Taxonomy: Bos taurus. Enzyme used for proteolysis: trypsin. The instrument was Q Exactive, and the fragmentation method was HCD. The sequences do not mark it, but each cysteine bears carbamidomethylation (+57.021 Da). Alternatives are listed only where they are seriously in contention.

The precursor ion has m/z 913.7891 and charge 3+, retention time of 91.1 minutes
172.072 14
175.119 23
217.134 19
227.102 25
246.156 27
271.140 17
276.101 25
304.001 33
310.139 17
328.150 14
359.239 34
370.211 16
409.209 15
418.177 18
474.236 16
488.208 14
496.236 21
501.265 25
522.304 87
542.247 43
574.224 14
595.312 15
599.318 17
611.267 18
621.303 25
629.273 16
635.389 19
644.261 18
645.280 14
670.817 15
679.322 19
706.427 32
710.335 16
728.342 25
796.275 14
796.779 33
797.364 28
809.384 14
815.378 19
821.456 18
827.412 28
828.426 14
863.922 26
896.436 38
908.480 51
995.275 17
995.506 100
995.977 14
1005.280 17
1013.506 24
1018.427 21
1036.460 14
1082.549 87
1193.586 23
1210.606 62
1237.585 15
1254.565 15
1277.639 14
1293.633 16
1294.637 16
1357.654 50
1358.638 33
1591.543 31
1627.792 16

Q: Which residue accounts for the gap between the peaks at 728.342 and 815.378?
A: The distance between the peaks is 87.036, which fits the residue mass of serine (S), 87.032.

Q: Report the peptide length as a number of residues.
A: Residues: 26.

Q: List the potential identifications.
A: VSPETVDSVVVGNVM(+15.99)QSSSDAIYLAR [high, 98%]

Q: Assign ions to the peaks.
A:
| m/z | ion |
|---|---|
| 172.072 | GN internal |
| 175.119 | y(1) |
| 227.102 | PE internal |
| 246.156 | y(2) |
| 271.140 | VGN internal |
| 276.101 | M(+15.99)Q internal |
| 310.139 | PET-H2O internal |
| 328.150 | PET internal |
| 359.239 | y(3) |
| 370.211 | VVGN internal |
| 418.177 | GNVM(+15.99) internal |
| 496.236 | b(5)-H2O |
| 522.304 | y(4) |
| 542.247 | PETVD internal |
| 595.312 | b(6)-H2O |
| 629.273 | PETVDS internal |
| 635.389 | y(5) |
| 670.817 | y(12)-NH3++ |
| 679.322 | y(12)++ |
| 706.427 | y(6) |
| 710.335 | b(7)-H2O |
| 728.342 | b(7) |
| 797.364 | b(8)-H2O |
| 815.378 | b(8) |
| 821.456 | y(7) |
| 863.922 | y(16)++ |
| 896.436 | b(9)-H2O |
| 908.480 | y(8) |
| 995.506 | y(9) |
| 1013.506 | b(10) |
| 1082.549 | y(10) |
| 1193.586 | y(11)-NH3 |
| 1210.606 | y(11) |
| 1357.654 | y(12) |
| 1627.792 | y(15) |

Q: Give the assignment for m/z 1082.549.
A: m/z 1082.549, ion y(10), the last 10 residues (SSSDAIYLAR), charge 1+.